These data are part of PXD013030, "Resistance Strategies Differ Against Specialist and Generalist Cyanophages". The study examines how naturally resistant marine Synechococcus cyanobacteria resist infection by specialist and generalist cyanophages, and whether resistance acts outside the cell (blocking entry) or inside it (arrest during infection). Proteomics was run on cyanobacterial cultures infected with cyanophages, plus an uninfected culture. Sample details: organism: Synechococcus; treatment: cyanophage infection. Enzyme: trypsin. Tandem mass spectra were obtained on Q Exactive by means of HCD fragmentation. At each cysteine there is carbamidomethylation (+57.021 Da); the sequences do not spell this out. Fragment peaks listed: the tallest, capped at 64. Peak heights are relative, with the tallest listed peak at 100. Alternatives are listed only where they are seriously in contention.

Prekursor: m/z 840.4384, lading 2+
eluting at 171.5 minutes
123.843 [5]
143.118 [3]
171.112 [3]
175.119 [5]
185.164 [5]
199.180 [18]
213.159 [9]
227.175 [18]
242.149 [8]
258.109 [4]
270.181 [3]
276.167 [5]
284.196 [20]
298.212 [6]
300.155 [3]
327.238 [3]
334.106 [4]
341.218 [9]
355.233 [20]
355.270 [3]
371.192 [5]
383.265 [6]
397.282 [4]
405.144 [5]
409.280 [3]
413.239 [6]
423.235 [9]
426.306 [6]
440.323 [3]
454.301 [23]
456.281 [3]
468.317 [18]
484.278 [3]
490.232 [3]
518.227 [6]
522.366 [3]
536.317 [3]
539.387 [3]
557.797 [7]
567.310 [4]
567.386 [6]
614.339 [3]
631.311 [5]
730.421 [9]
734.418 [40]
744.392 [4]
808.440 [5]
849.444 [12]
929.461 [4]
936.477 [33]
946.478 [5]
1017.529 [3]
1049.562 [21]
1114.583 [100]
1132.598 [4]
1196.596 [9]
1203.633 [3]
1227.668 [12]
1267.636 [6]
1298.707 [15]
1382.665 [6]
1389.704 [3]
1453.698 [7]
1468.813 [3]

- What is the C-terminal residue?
  Arginine, written R.

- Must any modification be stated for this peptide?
  Modified: yes (oxidation on M6).

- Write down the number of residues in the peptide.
  15 residues in total.

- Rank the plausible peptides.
  LLADAM(+15.99)LSDPTLFTR, very strong

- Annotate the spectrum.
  [(175.12, "y1 +R"), (276.17, "y2 +T"), (423.24, "y3 +F"), (536.32, "y4 +L"), (734.42, "y6 +PT"), (849.44, "y7 +D"), (936.48, "y8 +S"), (1049.56, "y9 +L"), (1196.60, "y10 +M(+15.99)"), (1267.64, "y11 +A"), (1382.67, "y12 +D"), (1453.70, "y13 +A"), (227.18, "b2 +LL"), (298.21, "b3 +A"), (413.24, "b4 +D"), (484.28, "b5 +A"), (631.31, "b6 +M(+15.99)"), (744.39, "b7 +L"), (1132.60, "y10-CH4SO"), (1203.63, "y11-CH4SO"), (1389.70, "y13-CH4SO"), (567.31, "b6-CH4SO"), (199.18, "a2"), (456.28, "a5"), (808.44, "precursor-CH4SO^2"), (258.11, "internal-ADA"), (300.16, "internal-LAD"), (334.11, "internal-DAM(+15.99)"), (371.19, "internal-LADA"), (405.14, "internal-ADAM(+15.99)")]
Probable second peptide in the scan: IVAVALPATDGLQLGSR (2+), giving b2 213.16, b3 284.20, b4 383.27, b5 454.30, b6 567.39, y7 730.42, y10 1017.53, y11 1114.58, y12 1227.67, y13 1298.71, y15 1468.81